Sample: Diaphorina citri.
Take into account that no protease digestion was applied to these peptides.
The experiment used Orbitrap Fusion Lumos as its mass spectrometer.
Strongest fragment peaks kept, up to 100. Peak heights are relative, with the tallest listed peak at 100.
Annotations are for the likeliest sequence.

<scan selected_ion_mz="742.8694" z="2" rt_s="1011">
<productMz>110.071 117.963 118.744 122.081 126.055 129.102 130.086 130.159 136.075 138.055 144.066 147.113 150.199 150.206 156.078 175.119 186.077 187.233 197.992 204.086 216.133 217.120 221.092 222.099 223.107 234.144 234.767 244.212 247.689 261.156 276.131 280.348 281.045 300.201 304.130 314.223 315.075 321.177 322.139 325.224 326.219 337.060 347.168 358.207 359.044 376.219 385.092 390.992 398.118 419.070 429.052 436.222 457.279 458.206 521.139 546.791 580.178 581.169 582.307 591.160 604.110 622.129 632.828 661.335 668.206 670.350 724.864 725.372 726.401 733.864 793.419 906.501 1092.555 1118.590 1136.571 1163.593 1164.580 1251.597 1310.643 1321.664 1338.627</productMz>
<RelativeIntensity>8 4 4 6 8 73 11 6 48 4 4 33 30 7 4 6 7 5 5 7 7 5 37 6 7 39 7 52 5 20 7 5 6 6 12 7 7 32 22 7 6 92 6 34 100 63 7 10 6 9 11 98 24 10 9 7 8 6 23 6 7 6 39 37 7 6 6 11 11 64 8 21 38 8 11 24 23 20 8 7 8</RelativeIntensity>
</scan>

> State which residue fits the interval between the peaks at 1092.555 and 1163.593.
A gap of 71.038 fits alanine (A), residue mass 71.037.

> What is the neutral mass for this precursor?
1483.724 Da, which is the difference m/z − 1.00728 multiplied by 2.

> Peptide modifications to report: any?
Negative.

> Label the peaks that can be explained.
129.102 is y1-H2O; 733.864 is precursor-H2O++; 136.075 is Y immonium; 632.828 is y13++; 234.144 is y2; 1092.555 is y11; 221.092 is b2; 661.335 is y14++; 147.113 is y1; 321.177 is y3; 1163.593 is y12; 1164.580 is b12; 582.307 is y12++; 322.139 is b3; 906.501 is y9; 1251.597 is b13; 304.130 is b3-H2O; 1136.571 is a12; 130.086 is y1-NH3; 793.419 is y8; 1338.627 is b14; 216.133 is y2-H2O; 546.791 is y11++; 1321.664 is y14; 217.120 is y2-NH3

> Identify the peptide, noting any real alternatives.
YGTAGELRTSGASSK
Est. probability: 99%

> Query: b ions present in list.
b2, b3, b12, b13 and b14.

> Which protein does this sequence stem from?
Uncharacterized protein LOC103523210 (LOC103523210, A0A1S3DR14), residues 54 to 68.

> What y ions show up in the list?
y1, y2, y3, y8, y9, y11, y12, y13 and y14.

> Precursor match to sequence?
The error is -1.6 ppm relative to the theoretical m/z of 742.8706.